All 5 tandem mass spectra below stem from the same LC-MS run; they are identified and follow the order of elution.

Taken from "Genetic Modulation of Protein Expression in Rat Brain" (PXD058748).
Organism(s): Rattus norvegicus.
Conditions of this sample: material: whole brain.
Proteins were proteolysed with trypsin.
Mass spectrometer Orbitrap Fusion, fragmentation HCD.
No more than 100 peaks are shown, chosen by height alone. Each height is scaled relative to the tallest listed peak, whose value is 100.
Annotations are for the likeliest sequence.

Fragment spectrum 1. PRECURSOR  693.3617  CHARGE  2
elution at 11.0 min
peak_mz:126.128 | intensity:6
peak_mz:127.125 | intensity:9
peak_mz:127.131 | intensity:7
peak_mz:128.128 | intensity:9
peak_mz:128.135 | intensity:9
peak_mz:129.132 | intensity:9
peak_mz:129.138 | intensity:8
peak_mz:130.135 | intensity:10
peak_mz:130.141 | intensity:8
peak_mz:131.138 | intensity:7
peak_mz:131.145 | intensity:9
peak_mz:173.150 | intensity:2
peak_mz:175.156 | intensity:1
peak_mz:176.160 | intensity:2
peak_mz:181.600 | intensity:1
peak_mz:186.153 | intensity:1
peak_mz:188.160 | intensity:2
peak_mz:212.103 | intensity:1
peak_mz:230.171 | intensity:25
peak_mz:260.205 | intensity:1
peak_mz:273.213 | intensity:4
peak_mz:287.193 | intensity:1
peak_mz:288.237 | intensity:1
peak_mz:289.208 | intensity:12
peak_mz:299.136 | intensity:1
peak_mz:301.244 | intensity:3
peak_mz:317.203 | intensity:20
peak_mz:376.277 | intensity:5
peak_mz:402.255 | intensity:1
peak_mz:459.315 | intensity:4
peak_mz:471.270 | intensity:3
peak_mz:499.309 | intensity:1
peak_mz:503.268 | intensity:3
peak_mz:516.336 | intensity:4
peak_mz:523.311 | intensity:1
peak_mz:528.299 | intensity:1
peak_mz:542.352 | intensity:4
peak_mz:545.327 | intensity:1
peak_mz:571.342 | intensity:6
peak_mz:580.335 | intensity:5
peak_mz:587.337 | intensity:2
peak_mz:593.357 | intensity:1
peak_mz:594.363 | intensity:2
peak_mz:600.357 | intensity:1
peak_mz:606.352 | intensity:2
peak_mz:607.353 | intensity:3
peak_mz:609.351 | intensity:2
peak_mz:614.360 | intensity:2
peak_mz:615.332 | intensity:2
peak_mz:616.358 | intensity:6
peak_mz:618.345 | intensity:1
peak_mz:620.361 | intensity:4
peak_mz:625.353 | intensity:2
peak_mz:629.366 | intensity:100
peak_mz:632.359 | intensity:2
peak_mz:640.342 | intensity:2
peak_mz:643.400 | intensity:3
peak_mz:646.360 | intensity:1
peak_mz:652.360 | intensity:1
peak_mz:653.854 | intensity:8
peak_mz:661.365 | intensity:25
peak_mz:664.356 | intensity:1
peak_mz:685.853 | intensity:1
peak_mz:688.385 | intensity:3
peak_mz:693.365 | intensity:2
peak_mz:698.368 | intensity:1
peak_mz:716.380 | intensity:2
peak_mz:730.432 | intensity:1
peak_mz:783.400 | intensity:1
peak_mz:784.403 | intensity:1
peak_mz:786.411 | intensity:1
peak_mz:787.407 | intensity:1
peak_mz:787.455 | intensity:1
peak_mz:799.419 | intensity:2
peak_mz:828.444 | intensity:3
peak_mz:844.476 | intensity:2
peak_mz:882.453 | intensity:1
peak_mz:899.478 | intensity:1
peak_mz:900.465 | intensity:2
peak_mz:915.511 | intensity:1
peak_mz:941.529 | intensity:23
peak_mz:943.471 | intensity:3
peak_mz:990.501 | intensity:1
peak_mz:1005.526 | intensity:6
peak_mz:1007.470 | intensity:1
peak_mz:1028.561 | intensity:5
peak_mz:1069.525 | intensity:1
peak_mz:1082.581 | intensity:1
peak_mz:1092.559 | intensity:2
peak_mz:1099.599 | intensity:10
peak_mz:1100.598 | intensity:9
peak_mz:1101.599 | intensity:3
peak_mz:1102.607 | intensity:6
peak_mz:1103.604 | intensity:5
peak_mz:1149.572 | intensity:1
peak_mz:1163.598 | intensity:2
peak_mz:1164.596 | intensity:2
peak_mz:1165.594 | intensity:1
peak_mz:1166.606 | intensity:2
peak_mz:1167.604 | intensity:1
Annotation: precursor-CH4SO++ 661.365, intact tag 230.171, b1 317.203, a1 289.208, reporter ion 130.135, reporter ion 127.125, reporter ion 128.135, reporter ion 131.145, reporter ion 129.132, reporter ion 128.128, reporter ion 129.138, reporter ion 130.141, reporter ion 131.138, reporter ion 127.131, reporter ion 126.128, y8-CH4SO 1005.526, y1 376.277, y2-CH4SO 459.315, a6 688.385, b6 716.380, b5 615.332, b7-CH4SO 799.419, precursor++ 693.365, a5 587.337, y3-CH4SO 606.352, b4 528.299, y8 1069.525, y2 523.311, b6-H2O 698.368
Proposed sequence: [TMT6plex]-SPGGSTM[Oxidation]M[Oxidation]K[TMT6plex], probability 90%
Share of listed intensity explained: 42%
Source protein: Paralemmin-1 (Palm, Q920Q0)

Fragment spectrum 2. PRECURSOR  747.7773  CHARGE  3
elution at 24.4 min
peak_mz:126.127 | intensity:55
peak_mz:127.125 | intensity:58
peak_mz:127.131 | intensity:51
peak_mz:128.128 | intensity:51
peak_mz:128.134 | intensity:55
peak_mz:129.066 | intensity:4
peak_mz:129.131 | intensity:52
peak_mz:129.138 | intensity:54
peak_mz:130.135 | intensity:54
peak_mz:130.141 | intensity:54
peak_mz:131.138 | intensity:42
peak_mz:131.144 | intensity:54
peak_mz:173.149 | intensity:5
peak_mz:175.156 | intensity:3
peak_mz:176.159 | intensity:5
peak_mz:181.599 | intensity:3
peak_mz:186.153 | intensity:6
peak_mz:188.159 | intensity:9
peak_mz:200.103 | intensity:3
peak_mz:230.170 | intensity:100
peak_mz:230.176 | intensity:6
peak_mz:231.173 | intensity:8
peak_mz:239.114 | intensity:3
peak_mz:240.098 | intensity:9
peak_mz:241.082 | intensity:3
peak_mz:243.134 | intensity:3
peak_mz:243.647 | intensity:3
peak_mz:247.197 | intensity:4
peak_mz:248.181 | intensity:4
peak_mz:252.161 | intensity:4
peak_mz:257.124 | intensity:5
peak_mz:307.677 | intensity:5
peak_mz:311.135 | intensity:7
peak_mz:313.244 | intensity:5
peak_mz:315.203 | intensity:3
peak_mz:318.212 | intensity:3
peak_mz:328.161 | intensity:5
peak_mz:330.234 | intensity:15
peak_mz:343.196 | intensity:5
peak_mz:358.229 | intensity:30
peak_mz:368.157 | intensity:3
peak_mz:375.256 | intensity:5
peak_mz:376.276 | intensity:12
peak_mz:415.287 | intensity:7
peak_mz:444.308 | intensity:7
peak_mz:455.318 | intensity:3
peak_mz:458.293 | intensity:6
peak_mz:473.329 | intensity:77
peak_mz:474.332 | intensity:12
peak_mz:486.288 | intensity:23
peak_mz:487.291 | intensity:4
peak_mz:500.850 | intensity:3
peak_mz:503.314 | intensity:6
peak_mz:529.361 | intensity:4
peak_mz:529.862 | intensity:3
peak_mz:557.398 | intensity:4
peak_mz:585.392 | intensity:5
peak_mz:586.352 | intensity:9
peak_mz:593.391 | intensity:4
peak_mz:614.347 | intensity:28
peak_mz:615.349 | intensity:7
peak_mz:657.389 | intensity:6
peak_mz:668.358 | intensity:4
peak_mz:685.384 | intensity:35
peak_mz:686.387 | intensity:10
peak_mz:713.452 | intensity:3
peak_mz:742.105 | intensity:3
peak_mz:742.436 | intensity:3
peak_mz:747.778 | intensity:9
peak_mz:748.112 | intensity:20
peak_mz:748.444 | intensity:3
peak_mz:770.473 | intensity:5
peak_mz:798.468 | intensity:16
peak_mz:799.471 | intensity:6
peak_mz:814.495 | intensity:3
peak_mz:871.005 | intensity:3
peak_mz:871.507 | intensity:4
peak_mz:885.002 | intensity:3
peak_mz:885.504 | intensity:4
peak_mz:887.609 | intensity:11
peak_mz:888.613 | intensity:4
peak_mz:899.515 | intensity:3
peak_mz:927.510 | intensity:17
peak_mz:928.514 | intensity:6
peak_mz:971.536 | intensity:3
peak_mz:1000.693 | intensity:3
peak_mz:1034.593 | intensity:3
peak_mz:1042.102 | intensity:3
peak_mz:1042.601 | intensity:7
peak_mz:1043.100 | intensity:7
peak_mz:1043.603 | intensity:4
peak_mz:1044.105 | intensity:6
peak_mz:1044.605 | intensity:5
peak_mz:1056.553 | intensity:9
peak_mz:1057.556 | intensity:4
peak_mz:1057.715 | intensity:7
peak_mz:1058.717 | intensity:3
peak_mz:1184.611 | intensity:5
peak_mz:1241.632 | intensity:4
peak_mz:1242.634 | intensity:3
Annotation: intact tag 230.170, y2 473.329, reporter ion 127.125, reporter ion 128.134, reporter ion 126.127, reporter ion 130.141, reporter ion 129.138, reporter ion 131.144, reporter ion 130.135, reporter ion 129.131, reporter ion 127.131, reporter ion 128.128, reporter ion 131.138, b4 685.384, b1 358.229, b3 614.347, b2 486.288, precursor+++ 13C 748.112, b6 927.510, b5 798.468, a1 330.234, y1 376.276, y2 13C 474.332, y4 887.609, b4 13C 686.387, precursor+++ 747.778, a3 586.352, b7 1056.553, intact tag 13C 231.173, y4++ 444.308, int GK[TMT6plex] 415.287, b3 13C 615.349, y6 1057.715, b6 13C 928.514, a4 657.389, a2 458.293, b5 13C 799.471, a5 770.473, int GLGK[TMT6plex] 585.392, b8 1184.611, int QQ 257.124, int QQA 328.161, b12++ 13C 885.504, b9 1241.632, y6++ 529.361, y4 13C 888.613, y7++ 593.391, b4-NH3 668.358, b7 13C 1057.556, b2 13C 487.291, b12++ 885.002, y5++ 500.850, y11++ 814.495, precursor+++ 13C2 748.444, int QA 200.103, b9 13C 1242.634, a6 899.515, precursor-NH3+++ 742.105, int LE 243.134, y2-H2O 455.318, y5 1000.693, y6++ 13C 529.862, precursor-NH3+++ 13C 742.436, y6 13C 1058.717
Proposed sequence: [TMT6plex]-QQQALEEQGLGK[TMT6plex]PK[TMT6plex], probability 99%
Share of listed intensity explained: 88%

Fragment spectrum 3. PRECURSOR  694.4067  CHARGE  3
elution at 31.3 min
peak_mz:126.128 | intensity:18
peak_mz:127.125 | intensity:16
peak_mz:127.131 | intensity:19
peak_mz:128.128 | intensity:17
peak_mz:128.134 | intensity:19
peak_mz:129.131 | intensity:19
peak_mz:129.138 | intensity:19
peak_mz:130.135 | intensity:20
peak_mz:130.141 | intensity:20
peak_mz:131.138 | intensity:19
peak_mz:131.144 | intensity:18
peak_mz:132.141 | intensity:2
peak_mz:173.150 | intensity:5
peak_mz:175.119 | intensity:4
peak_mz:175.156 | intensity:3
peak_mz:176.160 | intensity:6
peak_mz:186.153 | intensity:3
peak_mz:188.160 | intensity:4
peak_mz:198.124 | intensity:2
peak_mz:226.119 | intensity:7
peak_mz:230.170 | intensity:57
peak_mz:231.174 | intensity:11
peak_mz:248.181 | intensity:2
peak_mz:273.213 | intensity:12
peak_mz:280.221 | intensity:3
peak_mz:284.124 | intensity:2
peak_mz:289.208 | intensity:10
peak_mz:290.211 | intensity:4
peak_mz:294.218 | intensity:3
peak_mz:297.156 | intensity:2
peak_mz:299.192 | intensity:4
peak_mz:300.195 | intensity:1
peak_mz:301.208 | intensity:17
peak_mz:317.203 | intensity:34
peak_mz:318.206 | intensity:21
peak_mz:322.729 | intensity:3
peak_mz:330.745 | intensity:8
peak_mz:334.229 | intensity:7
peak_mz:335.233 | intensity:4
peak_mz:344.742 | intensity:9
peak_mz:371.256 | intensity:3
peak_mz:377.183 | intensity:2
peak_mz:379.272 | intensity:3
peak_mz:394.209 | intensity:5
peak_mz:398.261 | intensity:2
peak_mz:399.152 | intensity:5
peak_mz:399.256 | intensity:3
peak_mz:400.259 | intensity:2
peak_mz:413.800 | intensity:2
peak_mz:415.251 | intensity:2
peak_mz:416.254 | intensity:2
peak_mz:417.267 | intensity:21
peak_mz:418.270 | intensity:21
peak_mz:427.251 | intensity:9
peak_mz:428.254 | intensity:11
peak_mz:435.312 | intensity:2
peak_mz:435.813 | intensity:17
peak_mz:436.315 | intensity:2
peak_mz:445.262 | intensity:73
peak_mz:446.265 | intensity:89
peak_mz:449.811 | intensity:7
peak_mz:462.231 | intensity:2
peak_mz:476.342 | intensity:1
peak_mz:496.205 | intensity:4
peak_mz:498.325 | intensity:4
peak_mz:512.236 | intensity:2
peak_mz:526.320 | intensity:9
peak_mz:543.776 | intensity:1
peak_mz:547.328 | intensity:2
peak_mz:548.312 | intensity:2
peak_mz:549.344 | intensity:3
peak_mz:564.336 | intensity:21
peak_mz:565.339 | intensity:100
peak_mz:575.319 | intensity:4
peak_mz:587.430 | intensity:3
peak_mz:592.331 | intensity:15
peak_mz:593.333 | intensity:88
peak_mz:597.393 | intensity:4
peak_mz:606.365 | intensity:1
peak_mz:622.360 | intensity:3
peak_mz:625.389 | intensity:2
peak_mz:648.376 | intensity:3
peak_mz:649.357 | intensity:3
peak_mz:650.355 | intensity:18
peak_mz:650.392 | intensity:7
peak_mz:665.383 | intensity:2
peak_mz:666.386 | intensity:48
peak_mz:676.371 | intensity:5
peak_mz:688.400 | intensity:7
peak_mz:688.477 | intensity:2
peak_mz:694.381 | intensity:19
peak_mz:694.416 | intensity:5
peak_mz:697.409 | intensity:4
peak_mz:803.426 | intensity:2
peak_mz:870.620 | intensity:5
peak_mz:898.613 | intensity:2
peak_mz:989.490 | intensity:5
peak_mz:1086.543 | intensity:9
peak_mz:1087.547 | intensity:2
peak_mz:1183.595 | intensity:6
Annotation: intact tag 230.170, reporter ion 130.135, reporter ion 130.141, reporter ion 131.138, reporter ion 127.131, reporter ion 129.131, reporter ion 129.138, reporter ion 128.134, reporter ion 131.144, reporter ion 126.128, reporter ion 128.128, reporter ion 127.125, intact tag 13C 231.174, y10 1086.543, b2++ 344.742, b4++ 449.811, y6 688.400, y11 1183.595, y9 989.490, a4 870.620, b9++ 697.409, y5 575.319, y1 175.119, b1 587.430, b1++ 294.218, b4 898.613, b2 688.477, y7 803.426, reporter ion 13C 132.141, y10 13C 1087.547, y4 462.231, y10++ 543.776
Proposed sequence: [TMT6plex]-K[TMT6plex]TPLPPGEDIIASER, probability 90%
Share of listed intensity explained: 30%
Source protein: Trafficking protein particle complex subunit 11 (Trappc11, D3ZHI8)

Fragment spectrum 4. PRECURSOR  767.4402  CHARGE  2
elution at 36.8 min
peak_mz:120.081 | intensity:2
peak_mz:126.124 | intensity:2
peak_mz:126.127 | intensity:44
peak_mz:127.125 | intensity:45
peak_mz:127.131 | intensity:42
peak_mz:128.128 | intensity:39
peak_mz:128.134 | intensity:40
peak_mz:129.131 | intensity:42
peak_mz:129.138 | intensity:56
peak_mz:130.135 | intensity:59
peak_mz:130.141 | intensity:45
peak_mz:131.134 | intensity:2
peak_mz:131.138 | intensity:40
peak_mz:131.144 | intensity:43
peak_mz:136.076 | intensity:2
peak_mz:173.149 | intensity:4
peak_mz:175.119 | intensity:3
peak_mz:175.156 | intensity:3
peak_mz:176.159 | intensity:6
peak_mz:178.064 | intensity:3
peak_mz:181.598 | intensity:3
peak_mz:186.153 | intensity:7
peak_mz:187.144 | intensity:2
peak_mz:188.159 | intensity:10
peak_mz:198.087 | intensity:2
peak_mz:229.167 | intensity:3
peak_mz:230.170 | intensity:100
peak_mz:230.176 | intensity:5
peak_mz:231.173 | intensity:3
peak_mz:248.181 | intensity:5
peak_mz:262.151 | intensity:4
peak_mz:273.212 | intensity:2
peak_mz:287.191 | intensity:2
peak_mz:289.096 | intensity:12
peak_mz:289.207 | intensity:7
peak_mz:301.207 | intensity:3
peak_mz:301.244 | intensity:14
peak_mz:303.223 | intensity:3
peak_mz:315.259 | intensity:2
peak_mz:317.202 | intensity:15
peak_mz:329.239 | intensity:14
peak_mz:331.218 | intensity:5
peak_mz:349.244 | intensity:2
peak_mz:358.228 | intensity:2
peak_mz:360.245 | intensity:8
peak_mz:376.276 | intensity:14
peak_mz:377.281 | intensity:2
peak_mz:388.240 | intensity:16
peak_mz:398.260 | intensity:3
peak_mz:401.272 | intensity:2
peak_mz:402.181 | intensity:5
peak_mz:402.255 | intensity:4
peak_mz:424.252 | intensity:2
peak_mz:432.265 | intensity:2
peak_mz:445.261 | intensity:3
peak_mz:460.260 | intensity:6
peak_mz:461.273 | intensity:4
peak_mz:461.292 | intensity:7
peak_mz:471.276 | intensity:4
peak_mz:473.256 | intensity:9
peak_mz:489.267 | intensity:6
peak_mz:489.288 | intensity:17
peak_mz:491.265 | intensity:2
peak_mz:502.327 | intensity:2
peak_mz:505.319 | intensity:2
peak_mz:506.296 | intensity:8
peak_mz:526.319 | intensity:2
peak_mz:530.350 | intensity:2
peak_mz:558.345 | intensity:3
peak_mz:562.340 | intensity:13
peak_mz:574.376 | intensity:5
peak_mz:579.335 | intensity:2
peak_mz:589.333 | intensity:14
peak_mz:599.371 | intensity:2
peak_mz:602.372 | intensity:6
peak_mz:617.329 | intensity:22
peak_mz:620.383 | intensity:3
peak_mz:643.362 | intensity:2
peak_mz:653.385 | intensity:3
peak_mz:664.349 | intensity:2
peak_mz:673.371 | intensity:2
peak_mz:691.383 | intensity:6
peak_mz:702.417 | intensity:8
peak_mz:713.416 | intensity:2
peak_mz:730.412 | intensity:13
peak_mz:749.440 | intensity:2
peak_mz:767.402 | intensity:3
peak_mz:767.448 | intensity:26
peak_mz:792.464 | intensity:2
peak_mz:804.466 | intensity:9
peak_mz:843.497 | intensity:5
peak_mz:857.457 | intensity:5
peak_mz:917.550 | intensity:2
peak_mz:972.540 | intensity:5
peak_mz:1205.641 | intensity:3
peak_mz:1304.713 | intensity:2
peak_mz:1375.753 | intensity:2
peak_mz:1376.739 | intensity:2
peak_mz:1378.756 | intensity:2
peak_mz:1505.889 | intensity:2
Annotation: intact tag 230.170, reporter ion 130.135, reporter ion 129.138, reporter ion 130.141, reporter ion 127.125, reporter ion 126.127, reporter ion 131.144, reporter ion 127.131, reporter ion 129.131, reporter ion 128.134, reporter ion 131.138, reporter ion 128.128, b3 617.329, y1 376.276, a1 301.244, b1 329.239, a3 589.333, b4 730.412, y3 562.340, y5 804.466, a4 702.417, y4 691.383, b2 489.267, int C[Carbamidomethyl]QI 402.181, b6 972.540, b5 843.497, a2 461.273, y8 1205.641, intact tag 13C 231.173, y6 917.550, y2 505.319, y4-H2O 673.371, reporter ion 131.134, y1 13C 377.281, reporter ion 126.124
Proposed sequence: [TMT6plex]-VC[Carbamidomethyl]QILEGEK[TMT6plex], probability 99%
Share of listed intensity explained: 72%
Source protein: Insulin receptor (Insr, P15127)
Probable second peptide in the scan: [TMT6plex]-AGDLGVDLTSK[TMT6plex], charge 2, m/z 767.45; its peaks: b2 358.228, b3 473.256, b5 643.362, y5 792.464, b7 857.457

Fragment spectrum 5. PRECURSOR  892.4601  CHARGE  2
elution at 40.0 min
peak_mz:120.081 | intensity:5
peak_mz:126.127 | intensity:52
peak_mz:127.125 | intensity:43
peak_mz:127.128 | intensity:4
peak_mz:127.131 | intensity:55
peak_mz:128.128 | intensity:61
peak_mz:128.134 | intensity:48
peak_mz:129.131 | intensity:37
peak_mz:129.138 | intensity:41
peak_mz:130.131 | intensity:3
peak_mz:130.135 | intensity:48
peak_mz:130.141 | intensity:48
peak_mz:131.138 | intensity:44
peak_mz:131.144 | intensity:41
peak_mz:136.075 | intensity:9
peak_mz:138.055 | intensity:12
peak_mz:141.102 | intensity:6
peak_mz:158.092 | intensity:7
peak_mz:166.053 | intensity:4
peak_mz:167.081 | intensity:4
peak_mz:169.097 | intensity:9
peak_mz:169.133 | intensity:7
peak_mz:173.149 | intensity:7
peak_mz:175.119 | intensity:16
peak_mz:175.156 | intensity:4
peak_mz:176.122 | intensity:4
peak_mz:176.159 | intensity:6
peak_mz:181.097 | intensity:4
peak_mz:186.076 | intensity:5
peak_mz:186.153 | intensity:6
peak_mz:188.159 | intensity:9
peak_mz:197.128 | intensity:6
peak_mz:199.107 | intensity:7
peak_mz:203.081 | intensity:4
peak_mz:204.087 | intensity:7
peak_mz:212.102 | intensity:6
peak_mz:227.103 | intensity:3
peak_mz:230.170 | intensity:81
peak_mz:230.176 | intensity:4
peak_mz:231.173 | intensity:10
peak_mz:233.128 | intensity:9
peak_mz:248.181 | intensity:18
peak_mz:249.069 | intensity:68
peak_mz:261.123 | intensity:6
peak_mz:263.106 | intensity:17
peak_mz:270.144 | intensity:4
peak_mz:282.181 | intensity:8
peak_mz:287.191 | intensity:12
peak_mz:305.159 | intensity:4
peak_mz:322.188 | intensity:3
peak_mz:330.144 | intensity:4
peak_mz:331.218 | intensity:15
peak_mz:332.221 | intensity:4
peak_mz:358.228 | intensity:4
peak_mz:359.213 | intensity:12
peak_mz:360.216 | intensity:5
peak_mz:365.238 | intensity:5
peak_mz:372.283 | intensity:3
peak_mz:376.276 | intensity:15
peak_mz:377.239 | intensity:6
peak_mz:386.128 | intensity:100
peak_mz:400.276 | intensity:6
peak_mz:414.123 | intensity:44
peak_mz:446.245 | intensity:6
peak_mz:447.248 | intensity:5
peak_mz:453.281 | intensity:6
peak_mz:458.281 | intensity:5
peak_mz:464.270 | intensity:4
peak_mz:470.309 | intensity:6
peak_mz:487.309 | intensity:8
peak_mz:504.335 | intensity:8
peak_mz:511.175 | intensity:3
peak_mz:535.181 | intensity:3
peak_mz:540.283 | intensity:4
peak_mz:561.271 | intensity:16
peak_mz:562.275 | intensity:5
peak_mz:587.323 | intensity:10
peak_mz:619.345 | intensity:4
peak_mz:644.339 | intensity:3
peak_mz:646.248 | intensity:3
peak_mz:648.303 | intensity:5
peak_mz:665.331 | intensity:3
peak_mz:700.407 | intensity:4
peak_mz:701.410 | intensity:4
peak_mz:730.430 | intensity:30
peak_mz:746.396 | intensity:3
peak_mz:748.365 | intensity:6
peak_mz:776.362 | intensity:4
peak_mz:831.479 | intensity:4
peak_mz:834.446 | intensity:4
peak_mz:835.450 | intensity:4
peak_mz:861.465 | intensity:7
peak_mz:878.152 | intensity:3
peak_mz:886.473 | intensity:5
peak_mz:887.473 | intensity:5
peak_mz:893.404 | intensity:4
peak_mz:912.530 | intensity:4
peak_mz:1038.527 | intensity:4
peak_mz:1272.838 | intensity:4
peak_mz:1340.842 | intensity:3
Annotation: intact tag 230.170, reporter ion 128.128, reporter ion 127.131, reporter ion 126.127, reporter ion 130.141, reporter ion 128.134, reporter ion 130.135, reporter ion 131.138, reporter ion 127.125, reporter ion 129.138, reporter ion 131.144, reporter ion 129.131, y1 175.119, a1 331.218, b1 359.213, intact tag 13C 231.173, b3 587.323, y1-NH3 158.092, F immonium 120.081, b2 458.281, b6 886.473, b1 13C 360.216, b6 13C 887.473, y7-CH4SO 13C 835.450, y7-CH4SO 834.446, a1 13C 332.221, reporter ion 127.128, b4 700.407, y2-NH3 305.159, y1 13C 176.122, reporter ion 130.131, y2 322.188
Proposed sequence: [TMT6plex]-EVELADSM[Oxidation]QTLFR, probability 90%
Share of listed intensity explained: 54%
Source protein: Neurofibromin (Nf1, P97526)